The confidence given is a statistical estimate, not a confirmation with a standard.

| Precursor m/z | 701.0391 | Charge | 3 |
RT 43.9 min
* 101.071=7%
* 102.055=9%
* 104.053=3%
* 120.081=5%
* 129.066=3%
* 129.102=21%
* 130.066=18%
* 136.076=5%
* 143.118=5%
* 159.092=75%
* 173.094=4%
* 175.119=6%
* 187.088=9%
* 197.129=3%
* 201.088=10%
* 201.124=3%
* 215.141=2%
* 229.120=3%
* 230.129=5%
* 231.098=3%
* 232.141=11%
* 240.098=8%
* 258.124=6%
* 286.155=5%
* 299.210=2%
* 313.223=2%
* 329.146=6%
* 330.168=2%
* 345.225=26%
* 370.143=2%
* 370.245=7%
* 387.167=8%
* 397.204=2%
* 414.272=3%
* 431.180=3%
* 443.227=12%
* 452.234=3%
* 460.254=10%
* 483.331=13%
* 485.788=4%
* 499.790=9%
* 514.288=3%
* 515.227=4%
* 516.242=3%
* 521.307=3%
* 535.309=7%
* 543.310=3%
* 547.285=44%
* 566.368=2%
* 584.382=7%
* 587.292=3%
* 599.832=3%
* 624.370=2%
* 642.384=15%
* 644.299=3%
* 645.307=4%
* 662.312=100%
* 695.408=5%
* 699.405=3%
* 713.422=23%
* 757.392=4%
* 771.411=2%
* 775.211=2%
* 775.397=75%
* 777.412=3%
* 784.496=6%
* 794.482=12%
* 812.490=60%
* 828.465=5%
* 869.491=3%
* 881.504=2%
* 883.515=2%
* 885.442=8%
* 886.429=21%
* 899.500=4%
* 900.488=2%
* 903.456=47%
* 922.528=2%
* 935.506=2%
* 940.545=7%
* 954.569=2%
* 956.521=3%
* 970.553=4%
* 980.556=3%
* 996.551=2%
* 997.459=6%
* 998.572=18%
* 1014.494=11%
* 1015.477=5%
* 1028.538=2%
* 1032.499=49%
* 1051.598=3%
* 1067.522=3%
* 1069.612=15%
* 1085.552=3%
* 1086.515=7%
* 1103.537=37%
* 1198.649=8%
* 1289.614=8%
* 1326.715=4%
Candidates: {"GLKALTEVWAEQLDSDLGR": "99%"}
PTMs: none
Chemical formula: C92H149N25O31
Calculated monoisotopic mass: 2100.0851 Da
Precursor error: +4.9 ppm
Explained intensity: 83%
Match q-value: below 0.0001
Taxon: Methanococcus maripaludis
Ions assigned: immonium Q 101.071 | immonium E 102.055 | a(2) 143.118 | immonium W 159.092 | int(AE-CO) 173.094 | y(1) 175.119 | int(LT-H2O) 197.129 | int(AE) 201.088 | int(EV-CO) 201.124 | int(LT) 215.141 | int(EV) 229.120 | int(WA-CO) 230.129 | int(TE) 231.098 | y(2) 232.141 | int(WA) 258.124 | int(VW) 286.155 | b(3) 299.210 | int(LKA) 313.223 | int(AEQ) 329.146 | int(TEV) 330.168 | y(3) 345.225 | b(4) 370.245 | int(WAE) 387.167 | int(KALT) 414.272 | int(LDSD) 431.180 | y(4)-NH3 443.227 | y(8)^2+ 452.234 | y(4) 460.254 | b(5) 483.331 | b(9)^2+ 499.790 | int(WAEQ) 515.227 | b(10)^2+ 535.309 | y(5) 547.285 | b(6)-H2O 566.368 | b(6) 584.382 | b(11)^2+ 599.832 | y(6)-H2O 644.299 | y(11)^2+ 645.307 | y(6) 662.312 | b(7)-H2O 695.408 | b(7) 713.422 | y(7)-H2O 757.392 | y(7) 775.397 | a(8) 784.496 | b(8)-H2O 794.482 | b(8) 812.490 | y(8)-H2O 885.442 | y(8)-NH3 886.429 | y(8) 903.456 | b(9)-H2O 980.556 | b(9) 998.572 | y(9)-H2O 1014.494 | y(9)-NH3 1015.477 | y(9) 1032.499 | b(10)-H2O 1051.598 | b(10) 1069.612 | y(10)-NH3 1086.515 | y(10) 1103.537 | b(11) 1198.649 | y(11) 1289.614 | b(12) 1326.715

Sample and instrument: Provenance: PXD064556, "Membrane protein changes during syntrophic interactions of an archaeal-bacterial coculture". The study's record names Nitratidesulfovibrio vulgaris str. Hildenborough and Methanococcus maripaludis S2. The sample: treatment: monoculture; material: whole cells; medium: CCMA medium, anaerobic, 37 °C; time: stationary phase. Enzyme used for proteolysis: trypsin. Fragmentation: HCD; instrument: Orbitrap Exploris 480.